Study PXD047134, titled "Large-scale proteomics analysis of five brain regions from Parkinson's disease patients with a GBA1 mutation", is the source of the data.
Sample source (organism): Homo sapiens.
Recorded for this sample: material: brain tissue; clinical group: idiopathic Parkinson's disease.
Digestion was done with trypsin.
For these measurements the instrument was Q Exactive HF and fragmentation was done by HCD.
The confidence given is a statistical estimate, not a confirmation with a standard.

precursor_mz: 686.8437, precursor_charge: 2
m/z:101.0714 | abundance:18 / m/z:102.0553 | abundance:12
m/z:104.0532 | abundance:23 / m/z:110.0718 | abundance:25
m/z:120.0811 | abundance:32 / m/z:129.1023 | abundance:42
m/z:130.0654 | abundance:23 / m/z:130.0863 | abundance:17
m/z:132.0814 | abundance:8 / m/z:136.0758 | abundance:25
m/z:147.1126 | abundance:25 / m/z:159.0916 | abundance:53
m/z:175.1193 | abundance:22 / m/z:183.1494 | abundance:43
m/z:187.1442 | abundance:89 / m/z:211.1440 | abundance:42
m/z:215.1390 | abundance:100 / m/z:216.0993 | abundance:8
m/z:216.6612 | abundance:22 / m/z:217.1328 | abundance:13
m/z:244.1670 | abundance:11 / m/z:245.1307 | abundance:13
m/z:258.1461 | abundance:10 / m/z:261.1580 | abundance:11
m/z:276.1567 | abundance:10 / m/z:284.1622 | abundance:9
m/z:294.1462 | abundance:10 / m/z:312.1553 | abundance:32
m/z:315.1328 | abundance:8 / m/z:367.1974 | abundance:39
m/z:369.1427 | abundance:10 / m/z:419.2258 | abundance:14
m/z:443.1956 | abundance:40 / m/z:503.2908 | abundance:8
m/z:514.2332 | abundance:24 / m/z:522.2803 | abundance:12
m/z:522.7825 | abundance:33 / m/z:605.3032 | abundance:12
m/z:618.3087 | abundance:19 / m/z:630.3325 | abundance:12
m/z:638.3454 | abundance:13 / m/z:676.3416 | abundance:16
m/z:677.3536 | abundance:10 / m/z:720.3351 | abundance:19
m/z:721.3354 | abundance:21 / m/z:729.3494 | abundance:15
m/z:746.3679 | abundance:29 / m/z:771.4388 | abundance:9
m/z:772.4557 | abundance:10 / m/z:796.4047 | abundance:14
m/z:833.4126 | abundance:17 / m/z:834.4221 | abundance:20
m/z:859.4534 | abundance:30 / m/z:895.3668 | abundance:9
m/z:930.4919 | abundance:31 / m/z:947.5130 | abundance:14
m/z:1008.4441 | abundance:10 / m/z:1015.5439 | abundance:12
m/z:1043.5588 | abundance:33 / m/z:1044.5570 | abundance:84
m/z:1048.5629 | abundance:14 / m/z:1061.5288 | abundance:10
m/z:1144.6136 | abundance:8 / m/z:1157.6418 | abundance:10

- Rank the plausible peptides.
  [Gln->pyro-Glu]-QSIMAIQNEVEK, 99%

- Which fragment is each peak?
  101.0714 is imm. Q | 102.0553 is imm. E | 104.0532 is imm. M | 129.1023 is y1-H2O+ | 130.0863 is y1-NH3+ | 147.1126 is y1+ | 258.1461 is y2-H2O+ | 276.1567 is y2+ | 284.1622 is a3+ | 294.1462 is b3-H2O+ | 312.1553 is b3+ | 443.1956 is b4+ | 514.2332 is b5+ | 618.3087 is y5+ | 746.3679 is y6+ | 859.4534 is y7+ | 930.4919 is y8+ | 1061.5288 is y9+

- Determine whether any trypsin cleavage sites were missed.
  Zero.

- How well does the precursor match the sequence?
  The mass error is +1.8 ppm, as the calculated m/z is 686.8425.

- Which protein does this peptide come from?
  Alpha-actinin-2 (ACTN2, P35609), residues 573 to 584.